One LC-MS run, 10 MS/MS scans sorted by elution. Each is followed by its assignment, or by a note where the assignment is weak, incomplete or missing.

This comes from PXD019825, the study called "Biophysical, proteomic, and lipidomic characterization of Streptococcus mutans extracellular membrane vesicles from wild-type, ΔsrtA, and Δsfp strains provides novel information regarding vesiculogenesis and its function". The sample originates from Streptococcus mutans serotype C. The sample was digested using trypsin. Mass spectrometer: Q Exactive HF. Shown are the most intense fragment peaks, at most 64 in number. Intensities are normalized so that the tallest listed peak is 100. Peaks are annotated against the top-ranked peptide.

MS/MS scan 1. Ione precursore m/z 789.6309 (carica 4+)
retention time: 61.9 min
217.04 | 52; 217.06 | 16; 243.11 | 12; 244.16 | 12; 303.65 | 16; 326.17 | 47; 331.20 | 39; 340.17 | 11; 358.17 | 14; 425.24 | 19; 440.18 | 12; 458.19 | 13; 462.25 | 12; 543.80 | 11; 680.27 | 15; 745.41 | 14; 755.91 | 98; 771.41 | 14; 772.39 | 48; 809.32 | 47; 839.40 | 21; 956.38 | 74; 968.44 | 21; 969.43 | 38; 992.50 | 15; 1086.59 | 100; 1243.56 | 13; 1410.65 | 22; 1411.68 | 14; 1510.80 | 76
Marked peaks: 326.17 internal-PVE, 425.24 internal-PVEV, 440.18 b4-H2O, 458.19 b4, 543.80 y10²⁺, 755.91 y14²⁺, 992.50 y19²⁺, 1086.59 y10, 1510.80 y14
Peptide candidates:
1) EAEQSQNQAGETN(+0.98)GSIPVEVPKTDLDQAAK [0.45]
Precursor neutral mass: 3154.494 Da

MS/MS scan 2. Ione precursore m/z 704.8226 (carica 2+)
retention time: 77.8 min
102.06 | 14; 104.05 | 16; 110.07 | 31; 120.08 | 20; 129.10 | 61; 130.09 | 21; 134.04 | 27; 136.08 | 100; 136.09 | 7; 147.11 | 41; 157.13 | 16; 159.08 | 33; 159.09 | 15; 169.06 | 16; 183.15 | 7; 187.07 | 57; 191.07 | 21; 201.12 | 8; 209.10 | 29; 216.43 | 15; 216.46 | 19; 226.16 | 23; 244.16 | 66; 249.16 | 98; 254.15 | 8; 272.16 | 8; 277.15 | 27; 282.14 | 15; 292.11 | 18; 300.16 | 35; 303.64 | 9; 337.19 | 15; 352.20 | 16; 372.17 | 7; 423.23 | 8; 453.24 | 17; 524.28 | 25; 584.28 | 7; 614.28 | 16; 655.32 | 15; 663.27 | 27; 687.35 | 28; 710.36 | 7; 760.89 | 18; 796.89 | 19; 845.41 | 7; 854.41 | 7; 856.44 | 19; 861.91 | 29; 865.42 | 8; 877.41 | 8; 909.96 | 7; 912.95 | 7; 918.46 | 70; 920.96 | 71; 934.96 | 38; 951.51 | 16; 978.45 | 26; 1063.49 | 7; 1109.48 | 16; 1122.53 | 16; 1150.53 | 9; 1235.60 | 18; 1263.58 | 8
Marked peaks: 102.06 a1, 104.05 imm M, 110.07 imm H, 134.04 y1, 136.08 imm Y, 159.08 a2, 169.06 b2-H2O, 187.07 b2, 191.07 y2, 272.16 a3, 282.14 b3-H2O, 292.11 y3, 300.16 b3, 352.20 internal-TIH, 372.17 internal-HAY, 423.23 internal-TIHA, 453.24 internal-TTIH, 663.27 y6, 865.42 b8-H2O, 877.41 y8, 978.45 y9, 1109.48 y10
Peptide candidates:
1) EGLMTTIHAYTGD [0.99]
Modifications: none; Species: Streptococcus mutans; Precursor neutral mass: 1407.631 Da

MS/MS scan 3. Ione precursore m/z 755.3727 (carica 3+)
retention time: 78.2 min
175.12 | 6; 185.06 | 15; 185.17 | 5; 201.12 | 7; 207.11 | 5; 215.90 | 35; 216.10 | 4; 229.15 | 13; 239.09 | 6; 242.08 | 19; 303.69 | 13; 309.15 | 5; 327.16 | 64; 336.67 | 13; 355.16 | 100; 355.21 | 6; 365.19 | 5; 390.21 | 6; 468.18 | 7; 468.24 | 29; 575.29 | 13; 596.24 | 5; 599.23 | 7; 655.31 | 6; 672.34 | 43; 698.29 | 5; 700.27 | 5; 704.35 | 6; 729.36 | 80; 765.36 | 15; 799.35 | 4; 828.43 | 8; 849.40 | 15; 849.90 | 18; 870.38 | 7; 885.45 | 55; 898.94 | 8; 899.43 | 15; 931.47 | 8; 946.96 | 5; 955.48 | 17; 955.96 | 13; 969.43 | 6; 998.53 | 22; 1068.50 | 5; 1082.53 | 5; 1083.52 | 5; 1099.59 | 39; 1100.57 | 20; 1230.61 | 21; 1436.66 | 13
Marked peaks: 175.12 y1, 185.06 b2, 201.12 internal-VT, 216.10 internal-TN, 242.08 b3, 327.16 a4, 336.67 y6²⁺, 355.16 b4, 365.19 y7²⁺, 390.21 y3, 468.18 internal-TNDH, 468.24 b5, 575.29 y5, 655.31 y6-NH3, 672.34 y6, 729.36 y7, 828.43 y8, 849.40 y16²⁺, 849.90 y16²⁺+i, 885.45 y9, 898.94 y17²⁺, 899.43 y17²⁺+i, 946.96 y18-NH3²⁺, 955.48 y18²⁺, 998.53 y10, 1099.59 y11, 1230.61 y12, 1436.66 b14
Peptide candidates:
1) SN(-17.03)GIIVTNDHMTLGVGPGQTNR [0.70]
Precursor neutral mass: 2263.096 Da

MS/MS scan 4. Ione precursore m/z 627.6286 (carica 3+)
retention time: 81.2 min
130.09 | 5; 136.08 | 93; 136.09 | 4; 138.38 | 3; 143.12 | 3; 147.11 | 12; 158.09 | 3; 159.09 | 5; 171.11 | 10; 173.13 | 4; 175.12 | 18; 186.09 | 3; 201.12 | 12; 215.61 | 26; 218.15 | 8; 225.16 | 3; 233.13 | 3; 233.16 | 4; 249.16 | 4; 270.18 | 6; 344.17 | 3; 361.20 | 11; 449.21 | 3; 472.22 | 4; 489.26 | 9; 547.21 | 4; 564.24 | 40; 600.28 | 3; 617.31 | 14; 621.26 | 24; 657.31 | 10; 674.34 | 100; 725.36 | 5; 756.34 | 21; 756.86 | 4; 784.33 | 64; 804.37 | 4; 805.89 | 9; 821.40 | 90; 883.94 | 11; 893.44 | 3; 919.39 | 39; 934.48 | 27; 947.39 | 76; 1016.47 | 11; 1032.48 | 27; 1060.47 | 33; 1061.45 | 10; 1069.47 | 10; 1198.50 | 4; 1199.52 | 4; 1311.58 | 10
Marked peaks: 136.08 imm Y, 158.09 y1-NH3, 159.09 imm W, 175.12 y1, 186.09 internal-GQ, 344.17 y2-NH3, 361.20 y2, 449.21 b3, 472.22 y3-NH3, 489.26 y3, 547.21 b4-NH3, 564.24 b4, 617.31 y4, 621.26 b5, 657.31 y5-NH3, 674.34 y5, 784.33 b6, 821.40 y6, 919.39 a7, 934.48 y7, 947.39 b7, 1032.48 a8, 1060.47 b8
Peptide candidates:
1) RYEN(+0.98)GYYLFGQQWR [0.90]
Modifications: deamidation on N4; Species: Streptococcus mutans; Precursor neutral mass: 1879.864 Da

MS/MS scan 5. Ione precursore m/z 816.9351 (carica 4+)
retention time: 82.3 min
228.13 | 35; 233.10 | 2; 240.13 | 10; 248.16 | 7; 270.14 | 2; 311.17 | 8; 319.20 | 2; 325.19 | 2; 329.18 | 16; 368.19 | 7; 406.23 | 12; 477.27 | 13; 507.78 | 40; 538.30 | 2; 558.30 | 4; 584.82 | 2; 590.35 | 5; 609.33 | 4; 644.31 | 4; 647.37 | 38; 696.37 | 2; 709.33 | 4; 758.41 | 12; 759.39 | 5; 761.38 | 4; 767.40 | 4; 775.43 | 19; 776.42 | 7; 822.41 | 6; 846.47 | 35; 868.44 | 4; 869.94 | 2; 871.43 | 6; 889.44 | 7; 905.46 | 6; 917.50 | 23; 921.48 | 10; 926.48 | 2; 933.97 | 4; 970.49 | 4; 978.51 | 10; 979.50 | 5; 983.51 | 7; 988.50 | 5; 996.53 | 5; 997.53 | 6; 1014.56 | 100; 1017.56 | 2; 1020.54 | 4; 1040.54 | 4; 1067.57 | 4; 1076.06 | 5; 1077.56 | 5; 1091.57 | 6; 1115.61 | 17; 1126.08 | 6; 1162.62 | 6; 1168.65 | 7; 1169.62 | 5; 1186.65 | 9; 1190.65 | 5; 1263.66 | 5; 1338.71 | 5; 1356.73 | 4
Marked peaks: 228.13 b2, 233.10 internal-TM, 240.13 internal-PAA, 248.16 y2, 270.14 internal-ATP, 311.17 b3-H2O, 319.20 y3, 329.18 b3, 368.19 internal-PAAQ, 406.23 y4, 477.27 y5, 507.78 y11²⁺, 538.30 internal-PAAQGL, 558.30 y12²⁺, 584.82 y13-H2O²⁺, 590.35 y6, 647.37 y7, 758.41 y8-NH3, 775.43 y8, 846.47 y9, 871.43 b8-H2O, 889.44 b8, 905.46 b16²⁺, 917.50 y10, 970.49 b9-H2O, 983.51 b18²⁺, 988.50 b9, 997.53 y11-NH3, 1014.56 y11, 1115.61 y12, 1126.08 b21²⁺, 1168.65 y13-H2O, 1169.62 y13-NH3, 1186.65 y13
Peptide candidates:
1) VQTMSQTLVNHKN(+0.98)DVLVGIATPAAQGLASATK [0.55]
2) VQTMSQTLVN(+0.98)HKNDVLVGIATPAAQGLASATK [0.35]
Species: Streptococcus mutans; Precursor neutral mass: 3263.711 Da

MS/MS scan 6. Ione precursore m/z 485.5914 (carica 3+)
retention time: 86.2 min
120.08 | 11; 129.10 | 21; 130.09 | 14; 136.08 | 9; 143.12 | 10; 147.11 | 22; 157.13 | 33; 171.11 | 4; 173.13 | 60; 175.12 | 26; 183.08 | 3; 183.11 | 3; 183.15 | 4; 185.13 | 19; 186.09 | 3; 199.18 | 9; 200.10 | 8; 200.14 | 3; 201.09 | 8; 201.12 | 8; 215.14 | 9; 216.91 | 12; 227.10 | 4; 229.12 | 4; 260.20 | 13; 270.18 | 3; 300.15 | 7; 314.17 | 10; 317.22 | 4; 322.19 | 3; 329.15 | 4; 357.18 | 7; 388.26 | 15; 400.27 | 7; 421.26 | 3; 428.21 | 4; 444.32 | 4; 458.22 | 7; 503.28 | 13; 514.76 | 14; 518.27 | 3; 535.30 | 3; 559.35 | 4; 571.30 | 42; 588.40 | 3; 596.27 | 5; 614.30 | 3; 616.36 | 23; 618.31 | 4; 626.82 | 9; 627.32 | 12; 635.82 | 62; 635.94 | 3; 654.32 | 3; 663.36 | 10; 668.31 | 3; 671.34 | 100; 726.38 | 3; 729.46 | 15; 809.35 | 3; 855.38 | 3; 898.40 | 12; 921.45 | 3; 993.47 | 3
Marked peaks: 120.08 imm F, 157.13 a2, 175.12 y1, 183.08 internal-AE-H2O, 185.13 b2, 186.09 internal-AN, 201.09 internal-AE, 215.14 internal-IT, 314.17 b3, 322.19 y2, 421.26 y3, 458.22 y8²⁺, 514.76 y9²⁺, 518.27 y4-NH3, 535.30 y4, 571.30 y10²⁺, 626.82 y11-H2O²⁺, 627.32 y11-H2O²⁺+i, 635.82 y11²⁺, 663.36 y6, 671.34 y12²⁺, 898.40 y8-NH3
Peptide candidates:
1) IAELITEGANVFR with a sodium ion in place of a proton (+21.982 Da) (unlocalised) [0.90]
Species: Streptococcus mutans; Precursor neutral mass: 1453.752 Da

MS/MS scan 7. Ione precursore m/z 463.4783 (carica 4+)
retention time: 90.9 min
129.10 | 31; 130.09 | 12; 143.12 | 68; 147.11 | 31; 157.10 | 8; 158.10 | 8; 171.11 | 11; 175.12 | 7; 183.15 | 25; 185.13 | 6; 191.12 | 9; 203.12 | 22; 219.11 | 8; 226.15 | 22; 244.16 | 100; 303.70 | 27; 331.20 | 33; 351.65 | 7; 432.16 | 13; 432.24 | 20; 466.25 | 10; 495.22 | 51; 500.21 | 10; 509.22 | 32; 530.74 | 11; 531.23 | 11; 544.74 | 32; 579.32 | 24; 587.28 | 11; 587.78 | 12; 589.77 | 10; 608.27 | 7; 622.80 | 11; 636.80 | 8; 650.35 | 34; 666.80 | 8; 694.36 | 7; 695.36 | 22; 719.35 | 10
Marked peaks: 129.10 y1-H2O, 130.09 y1-NH3, 143.12 a2, 147.11 y1, 157.10 y3-H2O²⁺, 171.11 b2, 185.13 internal-AL, 191.12 internal-AF-CO, 219.11 internal-AF, 226.15 y2-H2O, 244.16 y2, 331.20 y3, 432.24 y4, 500.21 b10-H2O²⁺, 509.22 b10²⁺, 544.74 b11²⁺, 579.32 y5, 636.80 b13²⁺, 650.35 y6, 719.35 y13²⁺
Peptide candidates:
1) AVGDALDLSHALAFTSPK + a calcium ion in place of two protons (+37.947 Da) (site open) [0.90]
Species: Streptococcus mutans; Precursor neutral mass: 1849.884 Da

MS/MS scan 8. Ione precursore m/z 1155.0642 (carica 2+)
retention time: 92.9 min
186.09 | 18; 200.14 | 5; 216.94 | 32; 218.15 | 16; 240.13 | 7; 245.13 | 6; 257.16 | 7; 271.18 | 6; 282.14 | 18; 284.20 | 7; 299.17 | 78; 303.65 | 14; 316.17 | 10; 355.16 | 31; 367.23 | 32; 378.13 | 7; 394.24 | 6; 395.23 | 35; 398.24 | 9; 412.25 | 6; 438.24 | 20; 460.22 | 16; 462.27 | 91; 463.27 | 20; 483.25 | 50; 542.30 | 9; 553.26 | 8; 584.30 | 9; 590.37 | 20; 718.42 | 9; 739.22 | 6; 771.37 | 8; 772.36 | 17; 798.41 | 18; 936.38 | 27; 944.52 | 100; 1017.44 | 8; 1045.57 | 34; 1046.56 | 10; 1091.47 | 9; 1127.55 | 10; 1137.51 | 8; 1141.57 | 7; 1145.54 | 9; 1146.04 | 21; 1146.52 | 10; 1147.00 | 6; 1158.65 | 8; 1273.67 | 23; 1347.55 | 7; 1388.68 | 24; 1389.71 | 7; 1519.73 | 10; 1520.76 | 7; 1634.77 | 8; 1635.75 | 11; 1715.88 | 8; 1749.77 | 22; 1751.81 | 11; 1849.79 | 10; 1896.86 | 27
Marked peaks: 186.09 b2, 200.14 y2-H2O, 218.15 y2, 245.13 internal-PF, 257.16 internal-QK, 271.18 a3, 282.14 b3-NH3, 284.20 internal-GLL, 299.17 b3, 316.17 internal-PFA, 355.16 internal-PEQ, 378.13 internal-FDD, 394.24 b4-H2O, 395.23 b4-NH3, 412.25 b4, 462.27 y4, 483.25 internal-PEQK, 542.30 b5-NH3, 590.37 y5, 718.42 y6, 771.37 b7-H2O, 772.36 b7-NH3, 944.52 y8, 1017.44 b9-H2O, 1045.57 y9, 1145.54 parent-H2O²⁺, 1146.04 parent-NH3²⁺, 1158.65 y10, 1273.67 y11, 1347.55 b12-NH3, 1388.68 y12, 1519.73 y13, 1634.77 y14, 1749.77 y15, 1896.86 y16
Peptide candidates:
1) QGLLFDDMDDLTPEQKPFAK picked at isotope +1 [0.99]
Modifications: none; Species: Streptococcus mutans; Precursor neutral mass: 2308.114 Da (M+1 peak)

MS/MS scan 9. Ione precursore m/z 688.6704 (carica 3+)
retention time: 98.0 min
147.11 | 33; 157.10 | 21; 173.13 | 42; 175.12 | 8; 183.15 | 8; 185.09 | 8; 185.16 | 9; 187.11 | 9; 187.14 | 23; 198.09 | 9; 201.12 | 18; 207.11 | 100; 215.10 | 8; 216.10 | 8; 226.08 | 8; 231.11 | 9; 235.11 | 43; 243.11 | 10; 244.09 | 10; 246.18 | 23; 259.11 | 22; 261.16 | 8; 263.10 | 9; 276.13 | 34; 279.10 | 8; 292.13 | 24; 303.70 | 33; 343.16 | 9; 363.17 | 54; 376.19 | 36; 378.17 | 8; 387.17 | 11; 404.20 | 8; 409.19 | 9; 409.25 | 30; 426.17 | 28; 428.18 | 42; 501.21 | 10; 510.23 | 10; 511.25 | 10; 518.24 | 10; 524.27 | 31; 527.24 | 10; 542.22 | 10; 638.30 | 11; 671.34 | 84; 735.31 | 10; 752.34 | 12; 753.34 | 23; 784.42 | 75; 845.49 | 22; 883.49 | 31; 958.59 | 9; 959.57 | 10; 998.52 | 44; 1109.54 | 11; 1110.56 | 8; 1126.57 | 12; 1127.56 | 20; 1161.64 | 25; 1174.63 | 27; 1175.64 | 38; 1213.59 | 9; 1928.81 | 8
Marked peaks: 147.11 y1, 157.10 internal-PS-CO, 185.09 internal-PS, 187.11 internal-DV-CO, 198.09 internal-SQ-H2O, 207.11 a2, 215.10 internal-DV, 216.10 internal-SQ, 235.11 b2, 243.11 internal-QN, 244.09 internal-QD, 246.18 y2, 261.16 internal-IF, 263.10 internal-FD, 276.13 internal-QF, 279.10 internal-DY, 292.13 internal-YQ, 363.17 b3, 376.19 internal-IFD, 378.17 internal-DYV, 409.25 y3, 426.17 internal-FDY, 428.18 internal-PSQD, 510.23 b4, 518.24 internal-QFQN, 524.27 y4, 527.24 internal-PSQDV, 638.30 b5, 671.34 y5, 735.31 b6-NH3, 752.34 b6, 753.34 b6+i, 784.42 y6, 883.49 y7, 998.52 y8, 1109.54 y9-NH3, 1126.57 y9, 1213.59 y10
Peptide candidates:
1) AYQFQNPSQDVIFDYVK picked at isotope +2 [0.99]
Modifications: none; Species: Streptococcus mutans; Precursor neutral mass: 2062.989 Da (M+2 peak)

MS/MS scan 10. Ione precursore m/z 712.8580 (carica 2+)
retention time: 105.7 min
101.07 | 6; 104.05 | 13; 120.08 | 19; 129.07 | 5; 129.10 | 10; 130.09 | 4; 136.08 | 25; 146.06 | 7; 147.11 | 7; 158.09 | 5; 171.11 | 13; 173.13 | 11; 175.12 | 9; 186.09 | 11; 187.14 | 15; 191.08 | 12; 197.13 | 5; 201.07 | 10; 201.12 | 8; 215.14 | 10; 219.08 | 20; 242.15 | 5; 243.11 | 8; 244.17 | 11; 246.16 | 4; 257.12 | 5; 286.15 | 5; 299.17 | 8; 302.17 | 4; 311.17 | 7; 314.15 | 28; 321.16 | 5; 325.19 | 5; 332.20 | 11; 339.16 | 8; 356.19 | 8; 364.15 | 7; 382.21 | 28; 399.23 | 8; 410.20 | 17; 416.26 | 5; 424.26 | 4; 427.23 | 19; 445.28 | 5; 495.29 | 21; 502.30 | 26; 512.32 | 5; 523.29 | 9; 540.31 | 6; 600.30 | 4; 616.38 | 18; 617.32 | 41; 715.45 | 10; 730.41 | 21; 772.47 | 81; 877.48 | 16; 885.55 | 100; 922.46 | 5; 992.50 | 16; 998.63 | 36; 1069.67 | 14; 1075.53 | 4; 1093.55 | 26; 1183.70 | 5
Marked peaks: 101.07 imm Q, 104.05 imm M, 120.08 imm F, 129.10 y1-H2O, 130.09 y1-NH3, 147.11 y1, 191.08 a2, 201.07 b2-H2O, 219.08 b2, 299.17 internal-LGQ, 302.17 internal-SIT, 332.20 y3, 356.19 internal-GLGQ, 364.15 internal-TDF, 445.28 y4, 502.30 y5, 600.30 y6-NH3, 617.32 y6, 730.41 y7, 877.48 y8, 992.50 y9, 1093.55 y10
Peptide candidates:
1) MSITDFLN(+0.98)GLGQK [0.99]
Modifications: deamidation on N8; Species: Streptococcus mutans; Precursor neutral mass: 1423.701 Da